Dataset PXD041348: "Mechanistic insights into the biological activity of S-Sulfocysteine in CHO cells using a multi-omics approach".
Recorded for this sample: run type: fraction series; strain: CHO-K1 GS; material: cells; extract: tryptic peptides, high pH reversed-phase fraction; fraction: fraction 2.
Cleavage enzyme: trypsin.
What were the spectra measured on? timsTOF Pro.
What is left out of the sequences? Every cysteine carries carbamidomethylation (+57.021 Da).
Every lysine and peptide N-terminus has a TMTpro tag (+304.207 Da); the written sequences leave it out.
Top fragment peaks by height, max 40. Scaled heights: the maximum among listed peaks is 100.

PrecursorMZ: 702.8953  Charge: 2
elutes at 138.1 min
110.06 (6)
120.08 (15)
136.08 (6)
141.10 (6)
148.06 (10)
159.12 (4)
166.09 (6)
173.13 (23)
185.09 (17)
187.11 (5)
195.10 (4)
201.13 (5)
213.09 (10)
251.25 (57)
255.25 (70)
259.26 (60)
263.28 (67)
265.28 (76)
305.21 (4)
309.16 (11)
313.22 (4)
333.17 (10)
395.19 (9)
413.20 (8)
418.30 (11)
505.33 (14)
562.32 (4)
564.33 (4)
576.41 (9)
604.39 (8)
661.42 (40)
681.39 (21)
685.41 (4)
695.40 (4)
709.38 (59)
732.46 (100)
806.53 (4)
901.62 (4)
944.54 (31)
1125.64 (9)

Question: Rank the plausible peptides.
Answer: {"ISVGAPDLSLE": "very strong"}

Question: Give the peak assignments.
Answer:
- 148.06: y1
- 305.21: cleaved tag
- 413.20: int. PDLS
- 418.30: b1
- 505.33: b2
- 576.41: a3
- 604.39: b3
- 661.42: b4
- 732.46: b5
- 944.54: b7

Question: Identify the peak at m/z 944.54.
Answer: m/z 944.54 is labelled b7, which refers to the first 7 residues (ISVGAPD), charge 1+.

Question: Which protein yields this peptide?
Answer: Neuroblast differentiation-associated protein AHNAK isoform X20 (Ahnak, A0A9J7GVT0), residues 5065 to 5075 (shared; other genes: 1).

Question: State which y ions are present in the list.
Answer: y1.

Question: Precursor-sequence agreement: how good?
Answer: The m/z calculates to 702.8989, so the error is -5.1 ppm.